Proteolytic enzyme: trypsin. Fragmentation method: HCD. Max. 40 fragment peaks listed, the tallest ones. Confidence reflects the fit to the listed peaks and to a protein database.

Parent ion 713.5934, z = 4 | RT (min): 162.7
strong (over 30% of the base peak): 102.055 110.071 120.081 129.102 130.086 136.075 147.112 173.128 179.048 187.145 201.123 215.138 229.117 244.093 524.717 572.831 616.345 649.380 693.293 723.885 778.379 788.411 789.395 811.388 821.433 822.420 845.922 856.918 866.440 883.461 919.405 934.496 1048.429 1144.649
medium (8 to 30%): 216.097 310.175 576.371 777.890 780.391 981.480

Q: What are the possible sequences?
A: ASYHFSPEELDENTSPLLGDARFQK (almost certain, 99%)

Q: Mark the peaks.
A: 147.112 y1 | 649.380 y5 | 821.433 y7 | 934.496 y8 | 1144.649 y10 | 572.831 y10^2 | 616.345 y11^2 | 723.885 y13^2 | 788.411 y14^2 | 845.922 y15^2 | 693.293 b6 | 919.405 b8 | 1048.429 b9 | 524.717 b9^2 | 129.102 y1-18 | 130.086 y1-17 | 201.123 int LD-28 | 216.097 int NT | 229.117 int LD | 244.093 int EN | 102.055 Imm-E | 110.071 Imm-H | 120.081 Imm-F | 136.075 Imm-Y

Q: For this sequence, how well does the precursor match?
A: The theoretical value, m/z 713.5938, yields a relative error of -0.5 ppm.

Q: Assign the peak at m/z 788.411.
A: m/z 788.411, ion y14^2, the last 14 residues (ENTSPLLGDARFQK), charge 2+.